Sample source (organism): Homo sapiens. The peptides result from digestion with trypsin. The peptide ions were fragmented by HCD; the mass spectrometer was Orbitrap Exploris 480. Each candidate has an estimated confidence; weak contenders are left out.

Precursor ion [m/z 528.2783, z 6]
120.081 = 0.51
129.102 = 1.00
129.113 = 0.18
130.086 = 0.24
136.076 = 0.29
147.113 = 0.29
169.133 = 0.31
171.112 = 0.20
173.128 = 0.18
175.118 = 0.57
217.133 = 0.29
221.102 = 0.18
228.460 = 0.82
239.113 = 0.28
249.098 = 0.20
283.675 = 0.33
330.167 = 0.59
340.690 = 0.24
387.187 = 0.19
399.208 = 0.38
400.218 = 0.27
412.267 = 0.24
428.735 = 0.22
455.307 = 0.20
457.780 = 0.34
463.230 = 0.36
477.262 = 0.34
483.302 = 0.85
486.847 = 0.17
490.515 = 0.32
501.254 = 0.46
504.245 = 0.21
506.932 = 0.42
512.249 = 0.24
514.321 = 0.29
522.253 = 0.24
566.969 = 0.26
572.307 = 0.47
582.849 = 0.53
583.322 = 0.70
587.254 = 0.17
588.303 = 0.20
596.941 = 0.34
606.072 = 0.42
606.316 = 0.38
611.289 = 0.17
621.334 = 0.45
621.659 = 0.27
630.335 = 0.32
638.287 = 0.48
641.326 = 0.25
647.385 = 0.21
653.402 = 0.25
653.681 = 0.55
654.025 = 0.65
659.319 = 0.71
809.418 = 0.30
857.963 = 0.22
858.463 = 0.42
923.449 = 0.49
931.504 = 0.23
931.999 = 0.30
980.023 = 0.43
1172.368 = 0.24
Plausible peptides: {"VRGVAM[Oxidation]NPVEHPFGGGNHQHIGKPSTIRR": 0.90}
Mods: oxidation on M6; Chemical formula: C136H218N48O38S; Mass error: -1.9 ppm; Explained intensity: 34%; Bonds covered: 11 of 28; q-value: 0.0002; Protein's organism: Homo sapiens; Precursor neutral mass: 3163.626 Da; Order not shown by the fragments: V1-V4, N7-H11, G16-Q19, G22-R28
Annotation:
120.081 → b(2)-NH3 2+
129.113 → imm(R)
175.118 → y(1)
412.267 → b(4)
455.307 → a(5)
457.780 → y(8) 2+
463.230 → int PVEH
483.302 → b(5)
514.321 → y(9) 2+
522.253 → b(15) 3+
572.307 → y(16) 3+
582.849 → y(10) 2+
621.334 → y(17) 3+
630.335 → b(6)
653.681 → y(18) 3+
857.963 → y(16) 2+
858.463 → y(16) 2+ iso1
931.504 → y(17) 2+
931.999 → y(17) 2+ iso1
980.023 → y(18) 2+